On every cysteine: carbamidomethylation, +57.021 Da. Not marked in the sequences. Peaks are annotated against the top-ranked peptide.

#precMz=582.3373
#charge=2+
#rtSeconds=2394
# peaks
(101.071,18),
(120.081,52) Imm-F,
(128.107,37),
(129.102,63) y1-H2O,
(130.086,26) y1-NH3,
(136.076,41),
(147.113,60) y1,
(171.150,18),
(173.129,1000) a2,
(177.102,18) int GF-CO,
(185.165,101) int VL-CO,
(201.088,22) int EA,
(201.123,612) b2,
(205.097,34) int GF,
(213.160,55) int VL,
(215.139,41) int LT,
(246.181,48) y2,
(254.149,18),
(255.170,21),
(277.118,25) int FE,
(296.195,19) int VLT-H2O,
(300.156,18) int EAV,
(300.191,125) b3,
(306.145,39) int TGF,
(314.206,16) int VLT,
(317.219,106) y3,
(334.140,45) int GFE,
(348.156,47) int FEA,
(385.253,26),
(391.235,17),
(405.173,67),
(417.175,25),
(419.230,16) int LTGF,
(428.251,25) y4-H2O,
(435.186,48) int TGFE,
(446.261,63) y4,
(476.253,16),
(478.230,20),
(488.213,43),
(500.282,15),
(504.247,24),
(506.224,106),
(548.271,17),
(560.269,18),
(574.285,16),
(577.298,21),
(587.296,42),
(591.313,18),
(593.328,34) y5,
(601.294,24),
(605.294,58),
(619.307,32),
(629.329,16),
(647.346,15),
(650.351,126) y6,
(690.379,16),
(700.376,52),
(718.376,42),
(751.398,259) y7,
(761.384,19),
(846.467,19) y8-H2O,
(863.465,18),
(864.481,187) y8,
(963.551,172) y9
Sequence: TVVLTGFEAVK
How sure: 99%
PTMs: none
Molecular formula: C54H90N12O16
Theoretical neutral mass: 1162.6598 Da
Precursor mass error: +0.2 ppm

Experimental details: Conditions of this sample: run type: standard. For these spectra the fragmentation method was HCD. The sample consists of synthetic peptides.